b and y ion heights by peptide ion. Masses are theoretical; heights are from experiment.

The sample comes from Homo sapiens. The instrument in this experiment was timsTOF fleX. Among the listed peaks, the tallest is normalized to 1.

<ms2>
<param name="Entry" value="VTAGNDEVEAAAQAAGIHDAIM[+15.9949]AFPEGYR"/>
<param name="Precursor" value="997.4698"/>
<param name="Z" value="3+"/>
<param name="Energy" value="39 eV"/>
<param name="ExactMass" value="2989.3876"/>
<mz_values>272.160 443.225 621.299 711.827 768.369 786.363 796.880 832.398 839.405 867.917 931.946 967.465 986.443 1002.983 1002.985 1057.480 1103.023 1152.557 1217.079 1274.592 1360.125 1395.643 1422.647 1535.731 1568.755</mz_values>
<intensity_values>0.74 0.70 0.45 0.93 0.87 0.56 0.66 0.69 0.27 0.64 0.65 1.00 0.31 0.44 0.47 0.52 0.38 0.76 0.39 0.50 0.73 0.53 0.22 0.10 0.34</intensity_values>
<ion>"b3" "b5" "y5" "y12 2+" "y6" "b8" "y14 2+" "y15 2+" "y7" "y16 2+" "y17 2+" "y18 2+" "y8" "y19 2+" "b21 2+" "b11" "y21 2+" "y22 2+" "y23 2+" "y24 2+" "y26 2+" "y27 2+" "y12" "y13" "b17"</ion>
</ms2>

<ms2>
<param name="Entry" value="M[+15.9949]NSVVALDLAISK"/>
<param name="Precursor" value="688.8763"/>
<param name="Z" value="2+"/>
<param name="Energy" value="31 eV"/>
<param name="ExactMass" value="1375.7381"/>
<mz_values>418.266 448.186 531.350 547.254 646.377 759.461 830.498 929.567 1028.635 1030.524</mz_values>
<intensity_values>0.33 0.79 0.80 0.28 0.93 0.53 1.00 0.67 0.30 0.12</intensity_values>
<ion>"y4" "b4" "y5" "b5" "y6" "y7" "y8" "y9" "y10" "b10"</ion>
</ms2>

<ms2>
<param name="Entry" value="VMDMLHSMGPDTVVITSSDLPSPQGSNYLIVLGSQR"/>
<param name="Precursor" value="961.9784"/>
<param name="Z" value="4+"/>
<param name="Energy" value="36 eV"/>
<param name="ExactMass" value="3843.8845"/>
<mz_values>447.231 560.315 658.278 659.383 707.812 757.346 766.415 772.468 813.888 814.359 858.457 951.444 972.513 1002.421 1016.029 1059.545 1065.499 1110.069 1306.711 1531.823</mz_values>
<intensity_values>0.43 0.51 1.00 0.68 0.58 0.70 0.74 0.27 0.49 0.29 0.13 0.64 0.50 0.30 0.69 0.67 0.83 0.85 0.24 0.56</intensity_values>
<ion>"y4" "y5" "b12 2+" "y6" "b13 2+" "b14 2+" "y14 2+" "y7" "b15 2+" "b7" "y16 2+" "b18 2+" "y18 2+" "b9" "y19 2+" "y20 2+" "b20 2+" "y21 2+" "y12" "y14"</ion>
</ms2>

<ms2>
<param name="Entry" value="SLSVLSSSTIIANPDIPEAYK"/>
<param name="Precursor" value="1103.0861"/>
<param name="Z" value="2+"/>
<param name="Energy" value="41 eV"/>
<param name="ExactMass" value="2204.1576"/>
<mz_values>310.176 381.213 510.256 587.340 607.309 674.372 720.393 862.452 932.472 975.536 1046.515 1088.620 1117.552 1159.657 1230.636 1273.700 1343.721 1531.800 1598.864</mz_values>
<intensity_values>1.00 0.93 0.54 0.49 0.74 0.65 0.50 0.58 0.88 0.64 0.35 0.82 0.49 0.40 0.64 0.44 0.14 0.50 0.69</intensity_values>
<ion>"y2" "y3" "y4" "b6" "y5" "b7" "y6" "b9" "y8" "b10" "y9" "b11" "y10" "b12" "y11" "b13" "y12" "y14" "b16"</ion>
</ms2>

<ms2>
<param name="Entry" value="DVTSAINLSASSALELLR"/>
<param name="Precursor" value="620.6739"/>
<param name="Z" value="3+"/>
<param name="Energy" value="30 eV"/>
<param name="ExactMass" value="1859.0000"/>
<mz_values>523.796 701.346 814.430 1046.584 1159.668</mz_values>
<intensity_values>0.30 1.00 0.44 0.27 0.23</intensity_values>
<ion>"y10 2+" "b7" "b8" "y10" "y11"</ion>
</ms2>

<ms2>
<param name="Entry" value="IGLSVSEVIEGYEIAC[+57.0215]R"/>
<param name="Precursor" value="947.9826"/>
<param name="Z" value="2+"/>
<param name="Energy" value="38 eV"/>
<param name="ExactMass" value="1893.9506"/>
<mz_values>284.197 406.187 470.297 557.329 648.313 686.372 785.440 811.377 868.398 898.524 997.441 1027.567 1110.525 1209.593 1247.652 1425.668 1489.778 1560.816</mz_values>
<intensity_values>1.00 0.79 0.32 0.12 0.50 0.27 0.90 0.74 0.67 0.39 0.76 0.79 0.46 0.20 0.43 0.36 0.34 0.52</intensity_values>
<ion>"b3" "y3" "b5" "b6" "y5" "b7" "b8" "y6" "y7" "b9" "y8" "b10" "y9" "y10" "b12" "y12" "b14" "b15"</ion>
</ms2>

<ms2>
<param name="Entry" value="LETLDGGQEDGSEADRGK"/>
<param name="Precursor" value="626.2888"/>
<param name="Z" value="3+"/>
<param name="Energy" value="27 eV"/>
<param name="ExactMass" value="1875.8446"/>
<mz_values>243.134 546.299 624.776 653.287 675.342 710.800 767.342 817.866 819.396 1063.465</mz_values>
<intensity_values>0.08 0.31 0.59 0.76 0.57 1.00 0.46 0.15 0.66 0.30</intensity_values>
<ion>"b2" "y5" "y12 2+" "y13 2+" "y6" "y14 2+" "y15 2+" "y16 2+" "y8" "y10"</ion>
</ms2>